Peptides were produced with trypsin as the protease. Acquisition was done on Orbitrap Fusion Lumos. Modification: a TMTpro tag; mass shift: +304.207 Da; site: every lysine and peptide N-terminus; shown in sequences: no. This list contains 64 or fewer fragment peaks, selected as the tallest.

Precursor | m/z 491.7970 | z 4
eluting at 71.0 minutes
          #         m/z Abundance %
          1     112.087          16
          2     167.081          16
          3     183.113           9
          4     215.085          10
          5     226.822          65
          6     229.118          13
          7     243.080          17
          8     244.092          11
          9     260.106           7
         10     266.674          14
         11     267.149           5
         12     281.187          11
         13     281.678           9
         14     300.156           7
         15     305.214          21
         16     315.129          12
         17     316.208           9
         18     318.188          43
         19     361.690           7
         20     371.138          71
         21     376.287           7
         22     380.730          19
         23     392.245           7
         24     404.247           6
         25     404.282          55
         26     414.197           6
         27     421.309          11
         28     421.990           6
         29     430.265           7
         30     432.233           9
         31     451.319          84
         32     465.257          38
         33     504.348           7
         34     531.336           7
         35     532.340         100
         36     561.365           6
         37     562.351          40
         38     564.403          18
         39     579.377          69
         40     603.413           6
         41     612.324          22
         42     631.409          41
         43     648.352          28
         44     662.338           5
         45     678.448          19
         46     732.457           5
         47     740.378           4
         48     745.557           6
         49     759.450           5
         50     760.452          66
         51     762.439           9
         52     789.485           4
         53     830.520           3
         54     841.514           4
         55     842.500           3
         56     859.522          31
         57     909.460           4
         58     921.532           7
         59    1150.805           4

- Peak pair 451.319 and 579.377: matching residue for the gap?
  gap=128.058; residue=glutamine (Q); residue mass=128.059

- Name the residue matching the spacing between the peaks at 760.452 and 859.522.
  Taking the difference yields 99.070, in agreement with valine (V), residue mass 99.068.

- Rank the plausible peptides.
  VQVEVLADQVQK - near certain

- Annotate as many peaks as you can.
  451.32: y1; 579.38: y2; 678.45: y3; 921.53: y5; 404.28: b1; 532.34: b2; 631.41: b3; 760.45: b4; 859.52: b5; 561.37: y2-H2O; 562.35: y2-NH3; 281.68: y2-NH3^2; 789.49: y4-NH3; 841.51: b5-H2O; 842.50: b5-NH3; 376.29: a1; 504.35: a2; 603.41: a3; 732.46: a4; 229.12: internal VE; 244.09: internal DQ; 300.16: internal LAD; 315.13: internal ADQ; 414.20: internal ADQV; 305.21: intact tag

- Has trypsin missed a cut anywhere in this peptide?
  No missed sites.

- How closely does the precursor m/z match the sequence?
  Expected m/z 491.7973; deviation -0.5 ppm.

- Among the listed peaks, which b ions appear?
  b1, b2, b3, b4 and b5.

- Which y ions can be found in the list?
  y1, y2, y3 and y5.